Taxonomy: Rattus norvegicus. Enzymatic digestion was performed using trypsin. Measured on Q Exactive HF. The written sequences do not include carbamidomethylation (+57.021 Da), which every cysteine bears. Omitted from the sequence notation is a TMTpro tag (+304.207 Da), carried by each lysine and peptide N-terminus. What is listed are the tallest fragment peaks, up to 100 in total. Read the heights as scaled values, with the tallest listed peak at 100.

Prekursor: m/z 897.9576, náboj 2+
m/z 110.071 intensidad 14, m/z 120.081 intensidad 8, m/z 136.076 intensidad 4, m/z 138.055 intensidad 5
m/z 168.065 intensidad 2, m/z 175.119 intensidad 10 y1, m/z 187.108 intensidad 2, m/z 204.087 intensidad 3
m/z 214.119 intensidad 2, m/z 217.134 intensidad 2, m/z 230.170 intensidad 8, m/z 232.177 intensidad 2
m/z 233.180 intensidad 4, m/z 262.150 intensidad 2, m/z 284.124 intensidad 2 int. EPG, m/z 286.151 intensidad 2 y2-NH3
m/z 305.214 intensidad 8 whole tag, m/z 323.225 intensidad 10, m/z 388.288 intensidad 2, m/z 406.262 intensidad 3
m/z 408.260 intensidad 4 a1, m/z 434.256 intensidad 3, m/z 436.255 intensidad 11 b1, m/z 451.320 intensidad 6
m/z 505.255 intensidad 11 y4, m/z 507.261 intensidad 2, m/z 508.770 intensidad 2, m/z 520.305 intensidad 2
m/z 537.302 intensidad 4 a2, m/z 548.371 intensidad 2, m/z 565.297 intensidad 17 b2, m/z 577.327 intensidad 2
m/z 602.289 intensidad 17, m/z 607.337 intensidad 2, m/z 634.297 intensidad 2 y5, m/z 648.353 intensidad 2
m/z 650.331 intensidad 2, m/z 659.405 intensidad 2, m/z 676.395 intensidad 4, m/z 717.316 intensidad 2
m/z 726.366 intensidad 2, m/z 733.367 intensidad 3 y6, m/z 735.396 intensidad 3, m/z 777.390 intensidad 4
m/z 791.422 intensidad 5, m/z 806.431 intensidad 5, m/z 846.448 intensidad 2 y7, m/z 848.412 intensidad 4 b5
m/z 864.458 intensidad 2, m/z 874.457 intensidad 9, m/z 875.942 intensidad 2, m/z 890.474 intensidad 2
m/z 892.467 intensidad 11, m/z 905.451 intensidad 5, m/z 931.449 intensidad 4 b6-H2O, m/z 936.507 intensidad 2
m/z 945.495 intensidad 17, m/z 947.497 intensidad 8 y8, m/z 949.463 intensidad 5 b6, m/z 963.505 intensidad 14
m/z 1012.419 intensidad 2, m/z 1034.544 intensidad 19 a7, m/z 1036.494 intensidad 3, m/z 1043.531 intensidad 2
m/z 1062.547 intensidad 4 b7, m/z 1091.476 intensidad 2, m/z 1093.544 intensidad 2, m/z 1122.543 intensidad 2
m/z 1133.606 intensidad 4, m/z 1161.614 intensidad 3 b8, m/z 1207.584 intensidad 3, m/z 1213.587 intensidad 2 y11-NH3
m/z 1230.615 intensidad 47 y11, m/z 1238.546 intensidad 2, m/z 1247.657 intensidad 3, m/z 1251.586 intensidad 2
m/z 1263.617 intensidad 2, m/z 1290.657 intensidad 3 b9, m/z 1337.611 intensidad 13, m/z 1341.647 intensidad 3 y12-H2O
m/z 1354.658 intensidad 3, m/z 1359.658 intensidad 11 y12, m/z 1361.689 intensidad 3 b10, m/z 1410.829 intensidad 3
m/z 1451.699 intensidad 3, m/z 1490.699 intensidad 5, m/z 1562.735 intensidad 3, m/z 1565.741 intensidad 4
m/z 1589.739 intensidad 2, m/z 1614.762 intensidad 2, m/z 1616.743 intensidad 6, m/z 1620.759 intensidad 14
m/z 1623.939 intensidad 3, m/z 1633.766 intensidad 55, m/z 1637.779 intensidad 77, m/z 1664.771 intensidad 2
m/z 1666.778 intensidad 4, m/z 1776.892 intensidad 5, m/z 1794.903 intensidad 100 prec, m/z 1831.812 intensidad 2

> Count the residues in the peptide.
Residues: 13.

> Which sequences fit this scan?
  MEPGETIVEAMQR (high)